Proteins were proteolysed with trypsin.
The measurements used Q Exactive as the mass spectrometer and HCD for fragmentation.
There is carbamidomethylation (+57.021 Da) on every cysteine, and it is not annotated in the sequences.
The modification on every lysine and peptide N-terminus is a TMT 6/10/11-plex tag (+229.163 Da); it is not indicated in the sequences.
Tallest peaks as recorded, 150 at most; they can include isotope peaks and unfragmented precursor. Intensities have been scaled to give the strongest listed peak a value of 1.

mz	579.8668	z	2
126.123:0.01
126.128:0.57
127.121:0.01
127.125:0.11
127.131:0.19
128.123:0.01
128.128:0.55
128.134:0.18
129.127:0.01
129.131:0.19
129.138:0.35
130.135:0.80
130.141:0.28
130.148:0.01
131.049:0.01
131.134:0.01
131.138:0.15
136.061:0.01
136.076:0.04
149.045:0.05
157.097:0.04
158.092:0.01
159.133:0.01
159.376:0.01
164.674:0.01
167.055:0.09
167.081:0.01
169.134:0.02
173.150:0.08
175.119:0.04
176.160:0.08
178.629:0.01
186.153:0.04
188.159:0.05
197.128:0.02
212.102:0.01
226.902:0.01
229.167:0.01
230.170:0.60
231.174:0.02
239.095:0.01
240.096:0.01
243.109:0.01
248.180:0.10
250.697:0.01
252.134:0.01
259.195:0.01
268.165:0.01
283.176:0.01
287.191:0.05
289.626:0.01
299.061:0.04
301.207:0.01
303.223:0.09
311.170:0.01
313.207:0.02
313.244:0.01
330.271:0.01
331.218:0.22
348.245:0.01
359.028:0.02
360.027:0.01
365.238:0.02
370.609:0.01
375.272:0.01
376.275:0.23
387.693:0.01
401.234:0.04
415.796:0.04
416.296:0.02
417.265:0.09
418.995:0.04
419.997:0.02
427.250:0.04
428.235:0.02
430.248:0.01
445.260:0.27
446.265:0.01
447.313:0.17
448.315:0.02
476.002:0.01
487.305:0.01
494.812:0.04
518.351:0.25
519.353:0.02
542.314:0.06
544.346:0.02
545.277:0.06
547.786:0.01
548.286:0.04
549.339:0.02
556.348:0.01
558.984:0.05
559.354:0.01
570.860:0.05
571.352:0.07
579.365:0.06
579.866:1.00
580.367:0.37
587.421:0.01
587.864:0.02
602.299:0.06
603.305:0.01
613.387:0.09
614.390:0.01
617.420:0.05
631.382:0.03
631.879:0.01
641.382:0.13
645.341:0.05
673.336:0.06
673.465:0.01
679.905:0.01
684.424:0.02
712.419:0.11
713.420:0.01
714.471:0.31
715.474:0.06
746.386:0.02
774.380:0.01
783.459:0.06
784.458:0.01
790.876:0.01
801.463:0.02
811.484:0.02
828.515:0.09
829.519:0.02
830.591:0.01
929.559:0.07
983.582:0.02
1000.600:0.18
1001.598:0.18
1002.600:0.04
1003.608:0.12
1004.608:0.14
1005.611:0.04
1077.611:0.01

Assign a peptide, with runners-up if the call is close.
TNPVAAK
Probability correct: 99%
Runners-up: none

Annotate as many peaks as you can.
mz,ion
376.275,y1 +K
447.313,y2 +A
518.351,y3 +A
617.420,y4 +V
714.471,y5 +P
828.515,y6 +N
331.218,b1 +T
445.260,b2 +N
542.314,b3 +P
641.382,b4 +V
712.419,b5 +A
783.459,b6 +A
811.484,y6-NH3
427.250,b2-H2O
428.235,b2-NH3
303.223,a1
417.265,a2
613.387,a4
684.424,a5
570.860,parent-H2O++
571.352,parent-NH3++
579.866,parent++
169.134,internal-PV-CO
197.128,internal-PV
212.102,internal-NP
268.165,internal-PVA
311.170,internal-NPV
230.170,cleaved tag
126.123,reporter ion
126.128,reporter ion
127.121,reporter ion
127.125,reporter ion
127.131,reporter ion
128.123,reporter ion
128.128,reporter ion
128.134,reporter ion
129.127,reporter ion
129.131,reporter ion
129.138,reporter ion
130.135,reporter ion
130.141,reporter ion
130.148,reporter ion
131.134,reporter ion
131.138,reporter ion
231.174,cleaved tag isotope
446.265,b2 isotope
448.315,y2 isotope
519.353,y3 isotope
580.367,parent++ isotope
614.390,a4 isotope
713.420,b5 isotope
715.474,y5 isotope
784.458,b6 isotope
829.519,y6 isotope

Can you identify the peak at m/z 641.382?
m/z 641.382 is due to b4, that is, the first 4 residues (TNPV), charge 1+.